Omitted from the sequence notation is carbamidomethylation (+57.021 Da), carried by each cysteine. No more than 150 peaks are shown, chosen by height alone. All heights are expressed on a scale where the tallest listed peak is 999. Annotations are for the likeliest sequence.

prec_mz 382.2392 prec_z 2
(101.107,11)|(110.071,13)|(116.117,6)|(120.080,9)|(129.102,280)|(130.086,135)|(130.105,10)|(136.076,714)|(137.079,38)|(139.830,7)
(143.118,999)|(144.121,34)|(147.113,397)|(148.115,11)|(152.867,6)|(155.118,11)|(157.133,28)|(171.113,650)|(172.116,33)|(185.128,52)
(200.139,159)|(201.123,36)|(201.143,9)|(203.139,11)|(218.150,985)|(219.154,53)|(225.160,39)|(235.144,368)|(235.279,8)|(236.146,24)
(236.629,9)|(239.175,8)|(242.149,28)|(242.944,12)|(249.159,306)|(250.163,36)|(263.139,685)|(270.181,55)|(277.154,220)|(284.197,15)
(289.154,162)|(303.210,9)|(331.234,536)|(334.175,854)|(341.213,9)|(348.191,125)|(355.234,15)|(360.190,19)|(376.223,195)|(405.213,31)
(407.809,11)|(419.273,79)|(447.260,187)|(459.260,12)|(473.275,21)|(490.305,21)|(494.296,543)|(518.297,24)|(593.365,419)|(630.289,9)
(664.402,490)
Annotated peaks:
| m/z | ion |
|---|---|
| 147.113 | y1+ |
| 218.150 | y2+ |
| 331.234 | y3+ |
| 494.296 | y4+ |
| 593.365 | y5+ |
| 664.402 | y6+ |
| 171.113 | b2+ |
| 270.181 | b3+ |
| 129.102 | y1-H2O+ |
| 130.086 | y1-NH3+ |
| 200.139 | y2-H2O+ |
| 201.123 | y2-NH3+ |
| 143.118 | a2+ |
| 157.133 | int(IA-CO) |
| 185.128 | int(IA) |
| 235.144 | int(VY-CO) |
| 249.159 | int(YI-CO) |
| 263.139 | int(VY) |
| 277.154 | int(YI) |
| 334.175 | int(AVY) |
| 348.191 | int(YIA) |
| 376.223 | int(VYI) |
| 447.260 | int(AVYI) |
| 101.107 | imm K |
| 136.076 | imm Y |
| 130.105 | y1-H2O+ isotope |
| 137.079 | imm Y isotope |
| 144.121 | a2+ isotope |
| 148.115 | y1+ isotope |
| 172.116 | b2+ isotope |
| 201.143 | y2-H2O+ isotope |
| 219.154 | y2+ isotope |
| 236.146 | int(VY-CO) isotope |
| 250.163 | int(YI-CO) isotope |
Proposed peptides:
- VAVYIAK 0.99
PTMs: none
Chemical formula: C37H62N8O9
Calculated mass: 762.4640 Da
Intensity explained: 94%
Cleavages seen: 6 of 6
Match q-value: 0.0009
Measured neutral mass: 762.464 Da
Order not fixed by the main ion series: none

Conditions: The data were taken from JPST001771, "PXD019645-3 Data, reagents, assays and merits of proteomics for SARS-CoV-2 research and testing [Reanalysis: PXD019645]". Sample conditions: material: cells. The proteins were cleaved with trypsin. Recorded on Orbitrap Fusion Lumos.